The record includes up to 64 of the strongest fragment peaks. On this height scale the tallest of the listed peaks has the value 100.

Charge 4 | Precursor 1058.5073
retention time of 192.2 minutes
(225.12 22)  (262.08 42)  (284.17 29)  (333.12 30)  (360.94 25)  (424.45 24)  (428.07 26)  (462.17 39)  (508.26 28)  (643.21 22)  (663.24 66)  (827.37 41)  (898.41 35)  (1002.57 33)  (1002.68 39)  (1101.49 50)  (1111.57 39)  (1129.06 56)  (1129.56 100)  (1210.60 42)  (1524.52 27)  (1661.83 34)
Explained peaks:
  284.17 y2+ +HK
  508.26 y4+ +HS
  827.37 y7+ +FGD
  898.41 y8+ +A
  1129.06 y21++
  1210.60 y22++ +Y
  262.08 b2+ +M[Oxidation]N
  333.12 b3+ +A
  462.17 b4+ +E
  663.24 b6+ +SN
  1101.49 b10+
  1129.56 y21++ isotope
Shortlist: {"M[Oxidation]NAESNPILDFATEYVYPAFSELTGTDKIVAFGDHSHK": "90%"}
Mods: oxidation on M1 | Elemental formula: C190H280N46O62S | Intensity explained: 66% | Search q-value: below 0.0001 | Precursor neutral mass: 4230.000 Da

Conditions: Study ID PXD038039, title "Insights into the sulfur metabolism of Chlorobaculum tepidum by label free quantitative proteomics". This one is from Chlorobaculum tepidum TLS. The sample: material: whole cell lysate; time: 20 hours post incubation. Proteins were proteolysed with trypsin. Tandem mass spectra were obtained by HCD.